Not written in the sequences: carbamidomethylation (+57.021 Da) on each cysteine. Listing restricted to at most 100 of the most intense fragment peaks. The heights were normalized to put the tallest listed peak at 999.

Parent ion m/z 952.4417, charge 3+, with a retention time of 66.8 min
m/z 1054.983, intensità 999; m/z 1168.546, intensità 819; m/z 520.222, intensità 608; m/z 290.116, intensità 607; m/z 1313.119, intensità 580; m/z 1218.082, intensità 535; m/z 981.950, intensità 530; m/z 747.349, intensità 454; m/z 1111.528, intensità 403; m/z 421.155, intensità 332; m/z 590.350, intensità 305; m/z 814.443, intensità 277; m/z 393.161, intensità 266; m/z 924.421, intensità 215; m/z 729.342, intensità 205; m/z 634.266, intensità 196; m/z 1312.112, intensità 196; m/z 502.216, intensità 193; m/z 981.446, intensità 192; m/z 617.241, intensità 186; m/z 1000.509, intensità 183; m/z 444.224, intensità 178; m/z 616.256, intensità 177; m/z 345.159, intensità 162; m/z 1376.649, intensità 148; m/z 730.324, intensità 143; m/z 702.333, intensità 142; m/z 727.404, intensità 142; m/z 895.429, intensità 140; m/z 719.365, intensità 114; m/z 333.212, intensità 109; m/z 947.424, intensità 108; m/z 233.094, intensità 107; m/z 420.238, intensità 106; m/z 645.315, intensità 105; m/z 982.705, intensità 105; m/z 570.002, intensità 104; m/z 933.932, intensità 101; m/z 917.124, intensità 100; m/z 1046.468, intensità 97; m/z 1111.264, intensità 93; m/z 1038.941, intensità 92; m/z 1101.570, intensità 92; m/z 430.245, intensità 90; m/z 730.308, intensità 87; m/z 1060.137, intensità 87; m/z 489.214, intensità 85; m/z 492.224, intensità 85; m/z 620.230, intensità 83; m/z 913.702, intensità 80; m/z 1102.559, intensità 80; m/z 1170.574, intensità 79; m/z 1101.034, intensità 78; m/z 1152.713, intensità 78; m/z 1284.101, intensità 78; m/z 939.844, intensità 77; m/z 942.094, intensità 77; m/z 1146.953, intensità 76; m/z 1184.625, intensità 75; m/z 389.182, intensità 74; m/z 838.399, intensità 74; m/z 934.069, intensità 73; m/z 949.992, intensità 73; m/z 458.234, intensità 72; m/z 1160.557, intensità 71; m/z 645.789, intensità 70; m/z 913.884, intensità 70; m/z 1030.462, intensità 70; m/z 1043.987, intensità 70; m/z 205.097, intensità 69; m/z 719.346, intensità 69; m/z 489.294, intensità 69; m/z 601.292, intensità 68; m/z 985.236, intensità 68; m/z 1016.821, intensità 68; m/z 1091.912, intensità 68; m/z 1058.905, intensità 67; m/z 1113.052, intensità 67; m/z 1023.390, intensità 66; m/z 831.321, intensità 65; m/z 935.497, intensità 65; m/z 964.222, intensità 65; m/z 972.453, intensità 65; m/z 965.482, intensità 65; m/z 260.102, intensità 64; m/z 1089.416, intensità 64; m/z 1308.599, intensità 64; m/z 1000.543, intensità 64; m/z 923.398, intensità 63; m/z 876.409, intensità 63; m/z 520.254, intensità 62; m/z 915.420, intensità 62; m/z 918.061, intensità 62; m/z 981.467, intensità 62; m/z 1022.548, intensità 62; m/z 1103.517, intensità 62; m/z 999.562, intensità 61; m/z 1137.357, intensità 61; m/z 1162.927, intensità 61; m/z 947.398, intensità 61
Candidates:
  TMGMVNIFNGDADLSGMTWSHGLSVSK	0.99
Modifications: none
Theoretical neutral mass: 2854.3088 Da
Mass error: -1.9 ppm
Cleavages seen: 18 of 26
Protein: Serpin B4 (SERPINB4, P48594)
Species: Homo sapiens
Neutral mass: 2854.303 Da
Order not shown by the fragments: T1-M2, G10-D11, A12-L14, G16-M17, G22-L23, V25-K27
Labelled peaks:
m/z 333.212: y3
m/z 420.238: y4
m/z 590.350: y6
m/z 727.404: y7
m/z 814.443: y8
m/z 1000.509: y9
m/z 1101.570: y10
m/z 645.315: y12^2
m/z 1376.649: y13
m/z 838.399: y16^2
m/z 924.421: y18^2
m/z 981.446: y19^2
m/z 1054.983: y20^2
m/z 1111.528: y21^2
m/z 1168.546: y22^2
m/z 1218.082: y23^2
m/z 1312.112: y25^2
m/z 233.094: b2
m/z 290.116: b3
m/z 421.155: b4
m/z 520.222: b5
m/z 634.266: b6
m/z 747.349: b7
m/z 915.420: y18-H2O^2
m/z 972.453: y19-H2O^2
m/z 1046.468: y20-NH3^2
m/z 502.216: b5-H2O
m/z 616.256: b6-H2O
m/z 617.241: b6-NH3
m/z 729.342: b7-H2O
m/z 730.324: b7-NH3
m/z 876.409: b8-H2O
m/z 205.097: a2
m/z 393.161: a4
m/z 345.159: int MVN
m/z 389.182: int LSGM

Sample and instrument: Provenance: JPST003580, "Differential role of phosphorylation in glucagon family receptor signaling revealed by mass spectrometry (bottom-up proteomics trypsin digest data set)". Organism(s): Homo sapiens. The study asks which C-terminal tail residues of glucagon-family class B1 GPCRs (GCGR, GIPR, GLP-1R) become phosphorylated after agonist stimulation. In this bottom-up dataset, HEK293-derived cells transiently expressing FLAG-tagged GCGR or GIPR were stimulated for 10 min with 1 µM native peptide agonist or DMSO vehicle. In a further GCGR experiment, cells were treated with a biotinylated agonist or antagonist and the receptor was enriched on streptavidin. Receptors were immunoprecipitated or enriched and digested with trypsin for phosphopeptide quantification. Conditions of this sample: strain: FreeStyle 293-F; material: cells; treatment: vehicle (DMSO); time: 10 min. Proteolysis: trypsin.